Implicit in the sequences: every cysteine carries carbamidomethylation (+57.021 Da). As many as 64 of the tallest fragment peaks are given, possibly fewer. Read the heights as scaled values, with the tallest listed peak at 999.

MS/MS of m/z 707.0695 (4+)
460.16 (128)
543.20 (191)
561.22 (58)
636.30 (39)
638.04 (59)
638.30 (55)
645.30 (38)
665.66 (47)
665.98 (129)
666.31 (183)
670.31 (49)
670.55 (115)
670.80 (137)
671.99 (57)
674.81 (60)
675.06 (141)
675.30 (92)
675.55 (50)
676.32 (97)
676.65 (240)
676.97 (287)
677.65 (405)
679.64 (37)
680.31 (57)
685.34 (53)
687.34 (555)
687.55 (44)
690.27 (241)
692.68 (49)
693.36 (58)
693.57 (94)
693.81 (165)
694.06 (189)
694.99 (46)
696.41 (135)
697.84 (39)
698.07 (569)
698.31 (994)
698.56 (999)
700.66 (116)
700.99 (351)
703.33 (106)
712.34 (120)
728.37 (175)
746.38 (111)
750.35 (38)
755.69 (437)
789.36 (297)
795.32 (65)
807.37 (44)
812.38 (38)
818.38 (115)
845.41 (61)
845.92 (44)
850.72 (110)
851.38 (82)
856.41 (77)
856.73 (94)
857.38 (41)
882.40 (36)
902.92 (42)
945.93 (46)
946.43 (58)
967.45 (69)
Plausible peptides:
  [Acetyl]-SENSTFSPEDCNSSYKPHASNLRR (confidence 90%)
Elemental formula: C116H177N37O44S
Mass error: +0.6 ppm
Bonds covered: 9 of 23
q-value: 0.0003
Residues whose order the peaks leave open: F6-S7, C11-R24
Identified fragments: 845.41 (y14++); 902.92 (y15++); 967.45 (y16++); 645.30 (y16+++); 677.65 (y17+++); 755.69 (y19+++); 789.36 (y20+++); 818.38 (y21+++); 856.41 (y22+++); 674.81 (y23++++); 460.16 (b4); 561.22 (b5); 795.32 (b7); 543.20 (b5-H2O); 690.27 (b6-H2O); 675.06 (y23++++ iso1)

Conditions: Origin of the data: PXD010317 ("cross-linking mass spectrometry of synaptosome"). The biological source of the sample is Mus musculus. Conditions of this sample: run type: fraction series; strain: C57BL/6; material: hippocampus; extract: synaptosome fraction; treatment: DSSO cross-linking; fraction: SCX fraction 19. Proteins were digested with trypsin. Acquisition: CID on LTQ Orbitrap Elite.